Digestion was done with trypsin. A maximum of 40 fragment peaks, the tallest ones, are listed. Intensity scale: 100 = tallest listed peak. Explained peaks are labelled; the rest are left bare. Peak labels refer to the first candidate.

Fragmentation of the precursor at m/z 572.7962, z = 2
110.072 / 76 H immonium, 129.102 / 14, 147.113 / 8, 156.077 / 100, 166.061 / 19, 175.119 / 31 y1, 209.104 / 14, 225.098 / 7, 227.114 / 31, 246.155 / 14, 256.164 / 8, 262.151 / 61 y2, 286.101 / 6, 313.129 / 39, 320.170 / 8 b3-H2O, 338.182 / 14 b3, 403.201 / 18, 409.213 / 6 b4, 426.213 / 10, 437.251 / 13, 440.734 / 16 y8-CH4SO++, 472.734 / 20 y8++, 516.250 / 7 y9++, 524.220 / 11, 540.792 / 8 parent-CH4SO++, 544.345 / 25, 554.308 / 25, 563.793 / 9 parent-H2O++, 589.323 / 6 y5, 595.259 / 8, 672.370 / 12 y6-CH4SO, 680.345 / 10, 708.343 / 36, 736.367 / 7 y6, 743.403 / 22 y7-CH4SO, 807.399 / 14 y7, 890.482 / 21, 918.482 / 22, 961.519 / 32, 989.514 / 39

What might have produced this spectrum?
LSHAM(ox)VIDSR (90%)

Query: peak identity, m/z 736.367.
The ion observed at m/z 736.367 is y6. It represents the last 6 residues (MVIDSR), charge 1+.

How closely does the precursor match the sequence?
The mass error is +6.3 ppm, as the calculated m/z is 572.7926.